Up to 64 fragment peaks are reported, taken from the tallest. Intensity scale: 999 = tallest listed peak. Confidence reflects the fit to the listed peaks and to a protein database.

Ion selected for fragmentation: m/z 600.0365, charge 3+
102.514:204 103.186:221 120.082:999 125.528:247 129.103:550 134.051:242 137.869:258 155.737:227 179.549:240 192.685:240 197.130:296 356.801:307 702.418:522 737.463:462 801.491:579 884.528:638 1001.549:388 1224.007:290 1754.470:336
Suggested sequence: VKGEPLLFLVNSLAAVK
P(correct): 90%
PTMs: none | Theoretical neutral mass: 1797.0764 Da | Precursor mass error: +6.3 ppm | Backbone bonds with an ion: 4 of 16 | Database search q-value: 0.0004 | Source protein: DUF948 domain-containing protein (DEACI_0705, A0A8S0XAL3) | Location: 83-99 | Protein's organism: Acididesulfobacillus acetoxydans | Neutral mass: 1797.088 Da | Stretches of unproven order: V1-L7, N11-K17
Identified fragments:
102.514 204 n/a
103.186 221 n/a
120.082 999 Imm-F
125.528 247 n/a
129.103 550 y1-H2O
134.051 242 n/a
137.869 258 n/a
155.737 227 n/a
179.549 240 n/a
192.685 240 n/a
197.130 296 n/a
356.801 307 n/a
702.418 522 y7
737.463 462 b7
801.491 579 y8
884.528 638 b8
1001.549 388 n/a
1224.007 290 n/a
1754.470 336 n/a

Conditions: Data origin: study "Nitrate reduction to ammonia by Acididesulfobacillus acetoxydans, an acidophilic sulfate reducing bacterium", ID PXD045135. Origin (species): Acididesulfobacillus acetoxydans. Conditions of this sample: strain: DSM 29876; material: cells; medium: anoxic basal medium with glycerol and yeast extract; time: mid-exponential phase; treatment: nitrate as electron acceptor (20 mM nitrate). Protein cleavage by trypsin. Fragment spectra were generated by HCD and measured on Orbitrap Exploris 480.